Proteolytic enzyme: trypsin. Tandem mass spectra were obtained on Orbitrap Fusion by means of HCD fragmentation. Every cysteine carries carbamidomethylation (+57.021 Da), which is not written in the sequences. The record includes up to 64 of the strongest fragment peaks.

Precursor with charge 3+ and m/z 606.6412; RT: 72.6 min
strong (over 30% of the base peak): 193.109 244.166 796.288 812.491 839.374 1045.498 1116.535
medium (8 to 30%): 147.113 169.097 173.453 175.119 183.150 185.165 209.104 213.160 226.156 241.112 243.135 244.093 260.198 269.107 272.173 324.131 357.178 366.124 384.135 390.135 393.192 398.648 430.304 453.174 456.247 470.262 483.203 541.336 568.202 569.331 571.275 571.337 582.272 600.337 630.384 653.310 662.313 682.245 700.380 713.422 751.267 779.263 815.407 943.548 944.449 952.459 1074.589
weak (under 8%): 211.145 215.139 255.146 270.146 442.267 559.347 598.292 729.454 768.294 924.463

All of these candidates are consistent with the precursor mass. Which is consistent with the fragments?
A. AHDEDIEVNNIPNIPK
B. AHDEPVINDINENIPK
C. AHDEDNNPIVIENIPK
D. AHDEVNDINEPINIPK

C
A count of matched b and y ions gives 6 for A, 6 for B, 12 for C and 5 for D.

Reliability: 0.99
Fragment annotation:
ion	m/z
y1	147.113
b2	209.104
y2-H2O	226.156
y2	244.166
b3	324.131
int IEN	357.178
b7-NH3++	390.135
b7++	398.648
b4	453.174
int VIEN	456.247
int IENI	470.262
b5	568.202
y5	600.337
b6	682.245
y6	713.422
a7	768.294
b7-NH3	779.263
b7	796.288
y7	812.491